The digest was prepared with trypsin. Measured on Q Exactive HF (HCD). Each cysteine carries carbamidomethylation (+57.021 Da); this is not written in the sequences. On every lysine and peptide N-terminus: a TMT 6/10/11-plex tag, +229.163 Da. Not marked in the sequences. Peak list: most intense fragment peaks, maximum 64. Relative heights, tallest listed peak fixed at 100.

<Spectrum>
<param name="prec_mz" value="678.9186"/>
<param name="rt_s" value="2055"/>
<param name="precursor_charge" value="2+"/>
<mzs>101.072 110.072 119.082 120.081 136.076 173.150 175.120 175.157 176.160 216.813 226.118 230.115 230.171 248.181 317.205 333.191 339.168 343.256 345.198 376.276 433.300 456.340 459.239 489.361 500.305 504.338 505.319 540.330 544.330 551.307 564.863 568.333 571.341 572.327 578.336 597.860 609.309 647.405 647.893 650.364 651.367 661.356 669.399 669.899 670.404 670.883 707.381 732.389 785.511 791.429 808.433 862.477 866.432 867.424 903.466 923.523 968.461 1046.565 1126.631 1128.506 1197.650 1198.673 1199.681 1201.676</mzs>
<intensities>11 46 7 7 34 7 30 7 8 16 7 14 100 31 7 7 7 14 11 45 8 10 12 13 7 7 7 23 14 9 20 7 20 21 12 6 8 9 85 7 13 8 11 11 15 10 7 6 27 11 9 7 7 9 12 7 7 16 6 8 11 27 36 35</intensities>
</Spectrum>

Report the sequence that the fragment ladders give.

The neutral mass of the precursor (m/z 678.9186, 2+) is 1355.823 Da.

y ions in order from the C-terminus, measured from water plus a proton (19.018):
y1 376.276: +357.258 = K(+229.16)
y2 433.300: +57.024 = G
y3 504.338: +71.038 = A
y(n) 785.511: +281.173 = residues left unassigned
Delta (MH+ - last y): 571.32 = residues left unassigned

In the b series, reading runs from the N-terminus and begins at a proton (1.007):
b1 345.198: +344.191 = D with the terminal +229.16
b2 459.239: +114.041 = N
b3 572.327: +113.088 = L/I

Putting the steps together: DNL[281.173 Da]AGK. This is not a full sequence. Leu and Ile weigh the same, so both are written L.

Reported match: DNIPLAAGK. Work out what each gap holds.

Gap 281.173 -> PLA (281.174)
Whole peptide: calculated 1355.818 Da, measured 1355.823.

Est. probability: 99%
Explained peaks:
ion	m/z
cleaved tag	230.17
y1	376.28
y6	785.51
b3	572.33
parent-NH3(2+)	670.40
a3	544.33
b4-H2O	651.37
b2	459.24
b1	345.20
y2	433.30
y3	504.34
a1	317.21